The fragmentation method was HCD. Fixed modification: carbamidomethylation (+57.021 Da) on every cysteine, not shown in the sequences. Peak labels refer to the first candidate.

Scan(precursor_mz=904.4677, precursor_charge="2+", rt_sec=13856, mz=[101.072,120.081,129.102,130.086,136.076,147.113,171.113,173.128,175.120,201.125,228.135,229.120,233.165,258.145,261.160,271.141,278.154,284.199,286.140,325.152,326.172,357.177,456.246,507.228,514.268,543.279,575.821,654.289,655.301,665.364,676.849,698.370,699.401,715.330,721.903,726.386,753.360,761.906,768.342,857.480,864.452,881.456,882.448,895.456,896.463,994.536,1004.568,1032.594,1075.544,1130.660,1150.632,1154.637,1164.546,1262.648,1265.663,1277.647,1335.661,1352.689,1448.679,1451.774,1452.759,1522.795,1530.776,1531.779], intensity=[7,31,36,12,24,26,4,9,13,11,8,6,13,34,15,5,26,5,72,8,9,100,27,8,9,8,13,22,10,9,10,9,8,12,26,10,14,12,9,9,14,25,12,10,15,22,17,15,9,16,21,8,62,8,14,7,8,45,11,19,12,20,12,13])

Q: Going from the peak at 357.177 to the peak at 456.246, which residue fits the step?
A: Gap of 99.069 observed, consistent with residue mass 99.068 for valine (V).

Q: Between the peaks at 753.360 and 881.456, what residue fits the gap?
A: It works out to 128.096, which fits lysine (K) (residue mass 128.095).

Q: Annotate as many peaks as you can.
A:
147.113	y1 +K
278.154	y2 +M
507.228	y4 +ND
654.289	y5 +F
753.360	y6 +V
881.456	y7 +K
994.536	y8 +I
1150.632	y10 +GV
575.821	y10(2+)
1265.663	y11 +D
1352.689	y12 +S
676.849	y12(2+)
726.386	y13(2+) +V
1522.795	y14 +A
761.906	y14(2+)
286.140	b3 +[Acetyl]-SGV
357.177	b4 +A
456.246	b5 +V
543.279	b6 +S
715.330	b8 +DG
1154.637	b12
1530.776	b15 +FND
129.102	y1-H2O
130.086	y1-NH3
1335.661	y12-NH3
258.145	a3
895.456	prec-H2O(2+)
171.113	internal-VA
228.135	internal-GVA
120.081	imm(F)
1531.779	b15 13C

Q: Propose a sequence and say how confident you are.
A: [Acetyl]-SGVAVSDGVIKVFNDMK [secure]

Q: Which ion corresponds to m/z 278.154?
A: m/z 278.154 represents y2, namely the last 2 residues (MK), charge 1+.

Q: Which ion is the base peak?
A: For m/z 357.177, the assignment is b4: the first 4 residues (SGVA), charge 1+.

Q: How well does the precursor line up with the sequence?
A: theoretical_mz=904.4666; error=+1.3 ppm.

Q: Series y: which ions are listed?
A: y1, y2, y4, y5, y6, y7, y8, y10, y11, y12, y13 and y14.